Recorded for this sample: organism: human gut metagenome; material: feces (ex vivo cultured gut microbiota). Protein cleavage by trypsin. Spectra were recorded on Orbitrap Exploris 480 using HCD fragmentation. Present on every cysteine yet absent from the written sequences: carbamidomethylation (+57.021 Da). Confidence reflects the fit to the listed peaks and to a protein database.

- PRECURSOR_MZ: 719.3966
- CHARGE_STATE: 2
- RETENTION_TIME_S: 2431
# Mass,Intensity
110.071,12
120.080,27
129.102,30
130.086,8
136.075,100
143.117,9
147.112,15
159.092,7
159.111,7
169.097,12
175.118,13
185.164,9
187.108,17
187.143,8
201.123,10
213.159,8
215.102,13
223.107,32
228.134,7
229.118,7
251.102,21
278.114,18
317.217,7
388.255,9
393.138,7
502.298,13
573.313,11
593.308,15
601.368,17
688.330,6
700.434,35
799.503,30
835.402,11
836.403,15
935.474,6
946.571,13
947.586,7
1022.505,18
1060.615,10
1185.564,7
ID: VDYNFVVVNAGLK [fairly confident, 90%]
Modified residues: none
Molecular formula: C67H104N16O19
Calculated monoisotopic mass: 1436.7664 Da
Precursor error: +8.5 ppm
Matched intensity: 59%
Order not shown by the fragments: V1-D2, G11-L12
Matched peaks:
* 120.080 = Imm-F
* 129.102 = y1-H2O
* 130.086 = y1-NH3
* 136.075 = Imm-Y
* 147.112 = y1
* 187.108 = a2
* 215.102 = b2
* 278.114 = internal-YN
* 317.217 = y3
* 388.255 = y4
* 393.138 = internal-DYN
* 502.298 = y5
* 601.368 = y6
* 700.434 = y7
* 799.503 = y8
* 946.571 = y9
* 1060.615 = y10